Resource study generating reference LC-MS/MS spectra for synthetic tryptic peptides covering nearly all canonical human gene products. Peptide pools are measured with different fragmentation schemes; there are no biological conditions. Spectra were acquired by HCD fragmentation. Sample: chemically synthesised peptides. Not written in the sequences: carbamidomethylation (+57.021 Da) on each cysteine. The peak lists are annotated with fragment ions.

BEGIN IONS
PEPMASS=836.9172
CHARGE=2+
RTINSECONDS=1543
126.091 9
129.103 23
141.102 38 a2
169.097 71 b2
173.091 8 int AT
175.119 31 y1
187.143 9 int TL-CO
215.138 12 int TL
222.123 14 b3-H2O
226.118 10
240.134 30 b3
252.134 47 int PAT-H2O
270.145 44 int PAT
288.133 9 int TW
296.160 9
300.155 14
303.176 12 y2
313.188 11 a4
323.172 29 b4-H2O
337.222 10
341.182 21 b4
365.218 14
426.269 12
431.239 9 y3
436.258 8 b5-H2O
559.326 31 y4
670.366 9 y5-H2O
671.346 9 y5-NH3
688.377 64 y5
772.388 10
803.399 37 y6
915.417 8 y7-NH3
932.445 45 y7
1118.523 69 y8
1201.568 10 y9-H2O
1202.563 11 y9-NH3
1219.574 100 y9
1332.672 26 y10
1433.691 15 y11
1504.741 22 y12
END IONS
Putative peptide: APATLTWEDEKQQR (confidence 99%)
Calculated mass: 1671.8216 Da
Explained intensity: 89%
Observed mass: 1671.820 Da
Stretches of unproven order: A1-P2